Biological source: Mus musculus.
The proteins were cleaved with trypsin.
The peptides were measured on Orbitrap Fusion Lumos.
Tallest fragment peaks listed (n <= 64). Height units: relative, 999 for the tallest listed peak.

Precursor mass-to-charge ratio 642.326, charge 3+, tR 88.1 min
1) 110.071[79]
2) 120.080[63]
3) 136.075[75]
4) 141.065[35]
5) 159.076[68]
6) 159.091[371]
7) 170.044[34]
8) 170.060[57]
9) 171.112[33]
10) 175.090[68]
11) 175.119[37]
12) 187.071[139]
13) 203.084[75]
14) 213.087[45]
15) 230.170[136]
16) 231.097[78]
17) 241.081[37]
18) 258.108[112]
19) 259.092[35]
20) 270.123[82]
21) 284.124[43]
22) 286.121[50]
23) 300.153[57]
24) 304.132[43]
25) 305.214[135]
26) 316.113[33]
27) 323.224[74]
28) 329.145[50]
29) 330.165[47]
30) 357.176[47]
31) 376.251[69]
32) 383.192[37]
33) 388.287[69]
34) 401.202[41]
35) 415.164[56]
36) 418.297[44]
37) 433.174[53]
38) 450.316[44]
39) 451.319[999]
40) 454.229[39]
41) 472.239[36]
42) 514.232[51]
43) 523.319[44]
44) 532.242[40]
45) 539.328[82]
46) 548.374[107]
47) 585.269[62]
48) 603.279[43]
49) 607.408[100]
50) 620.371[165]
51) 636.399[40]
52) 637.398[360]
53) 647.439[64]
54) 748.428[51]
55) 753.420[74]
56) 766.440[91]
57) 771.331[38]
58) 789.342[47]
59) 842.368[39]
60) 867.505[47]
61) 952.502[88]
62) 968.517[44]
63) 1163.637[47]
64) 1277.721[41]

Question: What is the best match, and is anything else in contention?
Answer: MATEVAADALGEEWK(tmtpro)
Assignment confidence: high, 99%

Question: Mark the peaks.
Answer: 451.319 -> y1, 637.398 -> y2, 766.440 -> y3, 952.502 -> y5, 203.084 -> b2, 304.132 -> b3, 433.174 -> b4, 532.242 -> b5, 603.279 -> b6, 789.342 -> b8, 620.371 -> y2-NH3, 748.428 -> y3-H2O, 286.121 -> b3-H2O, 415.164 -> b4-H2O, 514.232 -> b5-H2O, 585.269 -> b6-H2O, 771.331 -> b8-H2O, 842.368 -> b9-H2O, 175.090 -> a2, 159.076 -> int AD-CO, 171.112 -> int VA, 187.071 -> int AD, 213.087 -> int TE-H2O, 231.097 -> int TE, 241.081 -> int EE-H2O, 258.108 -> int AAD, 259.092 -> int EE, 300.153 -> int EVA, 316.113 -> int GEE, 329.145 -> int AADA, 330.165 -> int TEV, 357.176 -> int VAAD, 401.202 -> int ATEV, 159.091 -> W immonium, 305.214 -> whole tag

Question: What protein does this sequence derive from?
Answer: Small ribosomal subunit protein eS6 (Rps6, P62754), residues 32 to 46.

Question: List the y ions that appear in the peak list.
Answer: y1, y2, y3 and y5.

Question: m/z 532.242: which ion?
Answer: m/z 532.242, ion b5, the first 5 residues (MATEV), charge 1+.

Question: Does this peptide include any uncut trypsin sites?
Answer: None.